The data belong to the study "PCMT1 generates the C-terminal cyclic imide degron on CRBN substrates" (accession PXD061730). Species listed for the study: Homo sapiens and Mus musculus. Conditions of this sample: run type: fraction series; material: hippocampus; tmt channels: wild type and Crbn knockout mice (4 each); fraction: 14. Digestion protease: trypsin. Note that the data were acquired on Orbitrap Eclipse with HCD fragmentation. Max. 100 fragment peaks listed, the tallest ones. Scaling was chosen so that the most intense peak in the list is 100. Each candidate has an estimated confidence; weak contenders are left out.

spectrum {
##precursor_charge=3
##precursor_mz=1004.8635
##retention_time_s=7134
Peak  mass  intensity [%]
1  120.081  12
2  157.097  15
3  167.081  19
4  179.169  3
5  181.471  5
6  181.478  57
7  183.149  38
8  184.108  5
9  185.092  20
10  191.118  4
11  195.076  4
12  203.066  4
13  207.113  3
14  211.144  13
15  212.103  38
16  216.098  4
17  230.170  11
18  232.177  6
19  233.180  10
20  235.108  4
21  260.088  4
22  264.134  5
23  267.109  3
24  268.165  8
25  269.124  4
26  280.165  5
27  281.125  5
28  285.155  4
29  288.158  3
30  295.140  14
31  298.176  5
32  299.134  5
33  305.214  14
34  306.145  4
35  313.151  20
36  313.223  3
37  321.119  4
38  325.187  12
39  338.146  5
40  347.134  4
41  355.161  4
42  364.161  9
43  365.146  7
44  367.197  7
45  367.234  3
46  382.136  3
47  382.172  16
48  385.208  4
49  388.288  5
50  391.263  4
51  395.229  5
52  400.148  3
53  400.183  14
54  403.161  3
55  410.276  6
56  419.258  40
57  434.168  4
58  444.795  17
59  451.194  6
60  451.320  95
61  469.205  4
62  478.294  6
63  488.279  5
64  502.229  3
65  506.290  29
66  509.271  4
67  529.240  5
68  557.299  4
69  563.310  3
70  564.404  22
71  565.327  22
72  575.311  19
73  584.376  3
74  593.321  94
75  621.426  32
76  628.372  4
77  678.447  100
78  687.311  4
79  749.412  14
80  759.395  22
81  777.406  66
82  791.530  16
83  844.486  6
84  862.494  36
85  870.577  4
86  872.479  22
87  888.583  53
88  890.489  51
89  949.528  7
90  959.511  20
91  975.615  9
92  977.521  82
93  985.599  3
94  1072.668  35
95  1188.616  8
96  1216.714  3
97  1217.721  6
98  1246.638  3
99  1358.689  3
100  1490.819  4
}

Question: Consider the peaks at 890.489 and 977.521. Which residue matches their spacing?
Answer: Observed 87.032, residue mass 87.032, matched to serine (S).

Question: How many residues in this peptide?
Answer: 25 amino acid residues.

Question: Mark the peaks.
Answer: y1 (451.320); y2 (564.404); y3 (621.426); y4 (678.447); y5 (791.530); y6 (888.583); y6^2 (444.795); y7 (975.615); y8 (1072.668); y10 (1216.714); b1 (419.258); b2 (506.290); b3 (593.321); b5 (777.406); b6 (890.489); b7 (977.521); b9 (1188.616); b2-H2O (488.279); b3-H2O (575.311); b5-H2O (759.395); b6-H2O (872.479); b7-H2O (959.511); b11-H2O (1358.689); a1 (391.263); a2 (478.294); a3 (565.327); a5 (749.412); a6 (862.494); a7 (949.528); int(SP-CO) (157.097); int(SP-H2O) (167.081); int(PL-CO) (183.149); int(PN-CO) (184.108); int(SP) (185.092); int(SD) (203.066); int(SF-CO) (207.113); int(PL) (211.144); int(PN) (212.103); int(NT) (216.098); int(SF) (235.108); int(SDG) (260.088); int(PLG) (268.165); int(PSI-H2O) (280.165); int(SPN-H2O) (281.125); int(PNT-H2O) (295.140); int(PSI) (298.176); int(SPN) (299.134); int(SFA) (306.145); int(PNT) (313.151); int(PLGG) (325.187); int(SPSI) (385.208); int(PSPL) (395.229); int(SPNT) (400.183); int(PSPLGG) (509.271); F immonium (120.081); intact tag (305.214)

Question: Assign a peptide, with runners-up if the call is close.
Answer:
* [+304.2071]-NSSPSISPNTSFASDGSPSPLGGIK[+304.2071] (0.99)

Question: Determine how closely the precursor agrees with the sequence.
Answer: Referenced to the computed m/z of 1004.8638, the error is -0.3 ppm.

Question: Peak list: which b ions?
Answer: b1, b2, b3, b5, b6, b7 and b9.